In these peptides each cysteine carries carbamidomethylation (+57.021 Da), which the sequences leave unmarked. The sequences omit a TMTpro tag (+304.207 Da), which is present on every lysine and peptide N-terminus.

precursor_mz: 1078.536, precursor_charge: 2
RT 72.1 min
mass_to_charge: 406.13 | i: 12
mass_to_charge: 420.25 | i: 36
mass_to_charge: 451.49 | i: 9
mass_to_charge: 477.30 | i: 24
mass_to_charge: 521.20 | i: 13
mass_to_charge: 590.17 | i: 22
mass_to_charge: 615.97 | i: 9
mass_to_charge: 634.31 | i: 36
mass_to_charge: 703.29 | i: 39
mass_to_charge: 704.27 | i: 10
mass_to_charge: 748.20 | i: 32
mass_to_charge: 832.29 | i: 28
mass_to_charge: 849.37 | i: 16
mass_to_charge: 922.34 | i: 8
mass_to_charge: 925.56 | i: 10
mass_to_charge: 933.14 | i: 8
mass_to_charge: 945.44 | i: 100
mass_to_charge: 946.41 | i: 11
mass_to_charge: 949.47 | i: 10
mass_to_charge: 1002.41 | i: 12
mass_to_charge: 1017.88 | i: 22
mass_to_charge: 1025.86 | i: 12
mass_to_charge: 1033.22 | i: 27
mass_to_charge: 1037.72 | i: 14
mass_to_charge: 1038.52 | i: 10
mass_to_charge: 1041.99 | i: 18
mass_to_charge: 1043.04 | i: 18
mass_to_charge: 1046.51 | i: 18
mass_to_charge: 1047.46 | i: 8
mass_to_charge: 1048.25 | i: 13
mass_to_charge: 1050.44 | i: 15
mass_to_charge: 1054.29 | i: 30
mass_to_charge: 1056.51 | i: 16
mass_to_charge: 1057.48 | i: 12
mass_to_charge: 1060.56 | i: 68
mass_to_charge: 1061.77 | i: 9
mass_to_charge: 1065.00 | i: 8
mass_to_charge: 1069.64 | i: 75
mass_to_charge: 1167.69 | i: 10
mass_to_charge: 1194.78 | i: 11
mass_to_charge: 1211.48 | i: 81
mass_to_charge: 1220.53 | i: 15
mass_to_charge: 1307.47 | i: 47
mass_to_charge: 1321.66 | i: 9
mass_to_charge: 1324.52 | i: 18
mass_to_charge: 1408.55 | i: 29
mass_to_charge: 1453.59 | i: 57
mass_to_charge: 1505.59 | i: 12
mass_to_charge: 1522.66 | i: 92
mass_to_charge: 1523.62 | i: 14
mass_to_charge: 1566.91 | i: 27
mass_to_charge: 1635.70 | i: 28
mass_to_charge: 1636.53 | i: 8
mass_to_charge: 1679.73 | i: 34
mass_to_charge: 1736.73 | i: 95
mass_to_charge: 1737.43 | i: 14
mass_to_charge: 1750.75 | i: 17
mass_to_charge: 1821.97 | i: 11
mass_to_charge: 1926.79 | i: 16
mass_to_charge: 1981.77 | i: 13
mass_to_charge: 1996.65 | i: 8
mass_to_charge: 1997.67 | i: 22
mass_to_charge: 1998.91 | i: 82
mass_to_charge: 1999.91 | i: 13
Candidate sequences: {"DTINTSCDIELLAACR": 0.99}
Modified residues: only the fixed ones; Molecular formula: C82[13C]7H151N23[15N]2O32S2; Calculated monoisotopic mass: 2155.0574 Da; Bonds covered: 15 of 15; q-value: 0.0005; From protein: Unconventional myosin-VI (MYO6, Q9UM54); Residues: 1096-1111; Taxon: Homo sapiens; Observed mass: 2155.057 Da
Peak annotations: y3 at 406.13, y4 at 477.30, y5 at 590.17, y6 at 703.29, y8 at 945.44, y9 at 1060.56, y10 at 1220.53, y11 at 1307.47, y12 at 1408.55, y13 at 1522.66, y14 at 1635.70, y15 at 1736.73, b1 at 420.25, b2 at 521.20, b3 at 634.31, b4 at 748.20, b5 at 849.37, b8 at 1211.48, b9 at 1324.52, b10 at 1453.59, b12 at 1679.73, b13 at 1750.75, b14 at 1821.97, b15 at 1981.77, y13-NH3 at 1505.59, y7 or b5-NH3 at 832.29, precursor-H2O++ at 1069.64, y6 iso1 at 704.27, y8 iso1 at 946.41, y13 iso1 at 1523.62, y14 iso1 at 1636.53

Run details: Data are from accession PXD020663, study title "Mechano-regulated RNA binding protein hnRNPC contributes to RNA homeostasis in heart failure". Sample species: Homo sapiens. Cleaved with trypsin. For these measurements the instrument was Orbitrap Fusion Lumos and fragmentation was done by CID. The fragment scans are low resolution (about ±0.5 m/z).